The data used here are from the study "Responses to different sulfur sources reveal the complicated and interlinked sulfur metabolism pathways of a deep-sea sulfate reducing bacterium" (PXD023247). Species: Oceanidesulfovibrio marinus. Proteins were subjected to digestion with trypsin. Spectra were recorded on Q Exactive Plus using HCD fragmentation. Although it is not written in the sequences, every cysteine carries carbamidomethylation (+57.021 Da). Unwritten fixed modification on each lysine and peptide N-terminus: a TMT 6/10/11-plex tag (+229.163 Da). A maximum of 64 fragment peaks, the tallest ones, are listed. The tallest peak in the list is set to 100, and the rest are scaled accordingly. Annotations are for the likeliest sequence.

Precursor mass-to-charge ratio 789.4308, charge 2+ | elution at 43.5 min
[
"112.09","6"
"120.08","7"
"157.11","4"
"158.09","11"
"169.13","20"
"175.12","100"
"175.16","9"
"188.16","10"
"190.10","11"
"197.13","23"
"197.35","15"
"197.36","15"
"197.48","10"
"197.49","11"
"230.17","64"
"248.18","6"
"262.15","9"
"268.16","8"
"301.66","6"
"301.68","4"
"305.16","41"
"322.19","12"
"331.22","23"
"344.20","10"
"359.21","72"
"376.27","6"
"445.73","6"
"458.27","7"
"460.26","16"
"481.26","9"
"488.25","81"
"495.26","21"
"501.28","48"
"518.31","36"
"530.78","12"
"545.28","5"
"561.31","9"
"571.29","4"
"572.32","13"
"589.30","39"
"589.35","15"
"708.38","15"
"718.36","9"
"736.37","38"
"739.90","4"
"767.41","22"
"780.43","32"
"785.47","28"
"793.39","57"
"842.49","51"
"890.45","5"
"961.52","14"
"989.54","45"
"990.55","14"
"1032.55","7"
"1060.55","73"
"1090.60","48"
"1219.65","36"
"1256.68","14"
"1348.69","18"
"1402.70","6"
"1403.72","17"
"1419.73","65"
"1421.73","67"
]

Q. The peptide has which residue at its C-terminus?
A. It is arginine (R).

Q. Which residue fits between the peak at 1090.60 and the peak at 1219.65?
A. A residue mass of 129.04, that of glutamate (E), matches the observed gap of 129.05.

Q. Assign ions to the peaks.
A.
175.12 y1 +R
322.19 y2 +F
518.31 y4 +PV
589.35 y5 +A
785.47 y7 +PV
842.49 y8 +G
1090.60 y10 +TF
1219.65 y11 +E
359.21 b1 +E
488.25 b2 +E
589.30 b3 +T
736.37 b4 +F
793.39 b5 +G
890.45 b6 +P
1060.55 b8 +VA
1256.68 b10 +PV
157.11 y1-H2O
158.09 y1-NH3
305.16 y2-NH3
501.28 y4-NH3
572.32 y5-NH3
571.29 b3-H2O
718.36 b4-H2O
331.22 a1
460.26 a2
561.31 a3
708.38 a4
1032.55 a8
780.43 precursor-H2O 2+
169.13 int. PV-CO
197.13 int. PV
268.16 int. PVA
344.20 int. PVF
112.09 Imm-R-NH3
120.08 Imm-F
230.17 cleaved tag

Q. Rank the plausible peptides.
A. EETFGPVAPVFR
Confidence: 99%

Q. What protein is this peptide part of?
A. NAD-dependent succinate-semialdehyde dehydrogenase (E8L03_07105, A0ABX6NEH9), residues 385 to 396 (shared; other genes: 1).

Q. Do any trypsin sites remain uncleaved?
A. No, none.

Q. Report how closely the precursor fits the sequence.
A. The deviation from the calculated m/z of 789.4299 is +1.1 ppm.

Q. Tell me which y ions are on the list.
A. y1, y2, y4, y5, y7, y8, y10 and y11.